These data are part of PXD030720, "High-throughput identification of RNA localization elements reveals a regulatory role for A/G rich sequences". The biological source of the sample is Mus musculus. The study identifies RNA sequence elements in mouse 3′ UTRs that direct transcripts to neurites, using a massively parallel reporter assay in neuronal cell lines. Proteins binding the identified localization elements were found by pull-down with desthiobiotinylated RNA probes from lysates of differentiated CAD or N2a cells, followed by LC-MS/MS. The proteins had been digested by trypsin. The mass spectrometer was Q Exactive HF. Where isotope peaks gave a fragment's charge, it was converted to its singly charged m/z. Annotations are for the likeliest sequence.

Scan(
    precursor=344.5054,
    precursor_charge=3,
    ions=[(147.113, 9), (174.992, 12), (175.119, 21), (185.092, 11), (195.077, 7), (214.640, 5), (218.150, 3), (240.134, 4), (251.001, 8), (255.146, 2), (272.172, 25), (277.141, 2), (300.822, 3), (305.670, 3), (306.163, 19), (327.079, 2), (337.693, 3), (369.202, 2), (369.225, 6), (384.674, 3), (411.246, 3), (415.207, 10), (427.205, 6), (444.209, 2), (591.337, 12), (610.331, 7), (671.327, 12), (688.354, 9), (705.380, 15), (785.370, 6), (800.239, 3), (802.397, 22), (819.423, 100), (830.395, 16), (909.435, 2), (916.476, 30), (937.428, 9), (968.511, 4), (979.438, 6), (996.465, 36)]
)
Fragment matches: {"y1 +R": 175.119, "y2 +P": 272.172, "y3^2+ +R": 214.640, "y4 +Y": 591.337, "y5 +N": 705.380, "y6 +N": 819.423, "y7 +P": 916.476, "y7^3+": 306.163, "y2-NH3": 255.146, "y3-NH3": 411.246, "y5-NH3": 688.354, "y6-NH3": 802.397, "b2-H2O": 195.077, "a2": 185.092}
Suggested sequence: DPNNYRPR, 99%
Mods: none | Formula: C43H66N16O14 | Precursor error: -0.1 ppm | Explained intensity: 61% | Protein match: ATP-binding cassette sub-family E member 1 (Abce1, P61222) | Protein's organism: Mus musculus | Neutral mass: 1030.494 Da